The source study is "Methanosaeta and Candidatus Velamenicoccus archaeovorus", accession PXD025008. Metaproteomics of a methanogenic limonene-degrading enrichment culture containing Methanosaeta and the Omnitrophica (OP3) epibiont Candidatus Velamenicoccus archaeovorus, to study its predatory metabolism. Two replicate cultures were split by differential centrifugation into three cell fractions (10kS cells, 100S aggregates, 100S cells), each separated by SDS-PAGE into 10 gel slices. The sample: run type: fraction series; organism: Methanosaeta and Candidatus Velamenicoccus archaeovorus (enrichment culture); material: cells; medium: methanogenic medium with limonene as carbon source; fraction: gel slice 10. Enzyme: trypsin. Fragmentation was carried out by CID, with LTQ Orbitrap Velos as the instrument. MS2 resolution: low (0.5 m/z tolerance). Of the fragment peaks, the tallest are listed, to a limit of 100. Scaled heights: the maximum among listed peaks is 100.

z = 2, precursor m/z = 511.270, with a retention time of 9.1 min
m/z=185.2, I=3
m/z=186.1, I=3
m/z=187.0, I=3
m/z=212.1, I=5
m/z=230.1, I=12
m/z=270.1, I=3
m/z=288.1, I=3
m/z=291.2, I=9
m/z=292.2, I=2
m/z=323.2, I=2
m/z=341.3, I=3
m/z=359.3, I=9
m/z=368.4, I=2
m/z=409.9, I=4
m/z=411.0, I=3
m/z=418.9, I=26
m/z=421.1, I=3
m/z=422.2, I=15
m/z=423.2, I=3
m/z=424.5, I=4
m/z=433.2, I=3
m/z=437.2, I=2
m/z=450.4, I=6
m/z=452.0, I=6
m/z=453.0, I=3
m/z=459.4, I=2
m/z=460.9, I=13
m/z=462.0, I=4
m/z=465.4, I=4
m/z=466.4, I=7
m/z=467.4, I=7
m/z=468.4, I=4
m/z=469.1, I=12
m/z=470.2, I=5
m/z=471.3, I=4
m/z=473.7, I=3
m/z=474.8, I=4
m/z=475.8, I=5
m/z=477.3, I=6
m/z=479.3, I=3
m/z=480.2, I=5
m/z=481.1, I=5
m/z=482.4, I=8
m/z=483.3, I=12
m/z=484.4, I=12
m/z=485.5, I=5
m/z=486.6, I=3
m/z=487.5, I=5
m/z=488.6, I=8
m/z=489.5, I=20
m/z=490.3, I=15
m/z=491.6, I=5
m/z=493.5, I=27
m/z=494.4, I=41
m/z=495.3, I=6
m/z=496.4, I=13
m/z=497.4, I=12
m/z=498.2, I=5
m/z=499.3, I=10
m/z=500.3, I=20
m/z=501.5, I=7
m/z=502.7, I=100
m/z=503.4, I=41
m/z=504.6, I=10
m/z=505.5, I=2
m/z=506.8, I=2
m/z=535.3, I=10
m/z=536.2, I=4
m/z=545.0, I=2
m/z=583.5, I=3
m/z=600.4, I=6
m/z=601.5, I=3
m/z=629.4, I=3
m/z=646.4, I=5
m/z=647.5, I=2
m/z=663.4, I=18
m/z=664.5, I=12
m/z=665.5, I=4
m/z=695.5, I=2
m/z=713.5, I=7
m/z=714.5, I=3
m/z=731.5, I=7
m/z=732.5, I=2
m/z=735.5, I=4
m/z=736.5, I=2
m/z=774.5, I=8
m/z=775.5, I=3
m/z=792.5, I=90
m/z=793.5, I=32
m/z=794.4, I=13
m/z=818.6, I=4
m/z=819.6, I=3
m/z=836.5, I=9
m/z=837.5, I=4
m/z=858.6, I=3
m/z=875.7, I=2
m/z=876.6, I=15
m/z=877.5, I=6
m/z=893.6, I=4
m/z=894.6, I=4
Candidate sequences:
- TKEQIMSGK (confidence 99%)
PTMs: none; Formula: C42H76N12O15S; Calculated mass: 1020.5274 Da; Share of listed intensity explained: 36%; Cleavages seen: 6 of 8; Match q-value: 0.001
Identified fragments: parent-H2O++ = 502.7, y7 = 792.5, y7 M+1 = 793.5, y6 = 663.4, y4 = 422.2, y8++ = 460.9, b2 = 230.1, y5 = 535.3, y3 = 291.2, b3 = 359.3, b5 = 600.4, y5 M+1 = 536.2, b3-H2O = 341.3, b5 M+1 = 601.5, y4 M+1 = 423.2